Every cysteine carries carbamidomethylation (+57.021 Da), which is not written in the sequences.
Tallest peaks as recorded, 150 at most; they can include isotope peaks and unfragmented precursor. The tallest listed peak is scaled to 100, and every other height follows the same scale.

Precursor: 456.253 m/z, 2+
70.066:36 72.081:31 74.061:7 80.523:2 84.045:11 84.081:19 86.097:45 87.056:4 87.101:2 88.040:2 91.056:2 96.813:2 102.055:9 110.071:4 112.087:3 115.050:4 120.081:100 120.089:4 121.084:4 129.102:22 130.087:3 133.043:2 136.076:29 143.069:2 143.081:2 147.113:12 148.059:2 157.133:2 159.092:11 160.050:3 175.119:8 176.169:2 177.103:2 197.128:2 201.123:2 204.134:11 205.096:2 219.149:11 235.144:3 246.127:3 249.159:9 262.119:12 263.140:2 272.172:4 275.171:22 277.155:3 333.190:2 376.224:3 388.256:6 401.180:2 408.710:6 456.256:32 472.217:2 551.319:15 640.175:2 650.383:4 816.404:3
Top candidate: GGFVYIAGK [99%]
Mods: none | Chemical formula: C44H66N10O11 | Calculated mass: 910.4913 Da | Explained intensity: 66% | Backbone bonds with an ion: 7 of 8 | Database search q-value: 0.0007 | Protein: Serotransferrin (TF, P02787) | Protein positions: 412-420 | Species: Homo sapiens | Termini: one end was not made by the enzyme | Order not fixed by the main ion series: none
Fragment annotation: 72.081 is immonium V, 84.081 is immonium K-NH3, 86.097 is immonium L/I, 87.056 is a2, 87.101 is immonium L/I isotope, 115.050 is b2, 120.081 is immonium F, 121.084 is immonium F isotope, 129.102 is y1-H2O, 130.087 is y1-NH3, 136.076 is immonium Y, 147.113 is y1, 177.103 is int(GF-CO), 204.134 is y2, 205.096 is int(GF), 235.144 is int(VY-CO), 249.159 is int(YI-CO), 262.119 is b3, 263.140 is int(VY), 275.171 is y3, 277.155 is int(YI), 376.224 is int(VYI), 388.256 is y4, 551.319 is y5, 650.383 is y6

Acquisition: Taxonomy: Homo sapiens. Peptides were generated by digestion with trypsin. MS instrument: Q Exactive. Where isotope peaks gave a fragment's charge, it was converted to its singly charged m/z.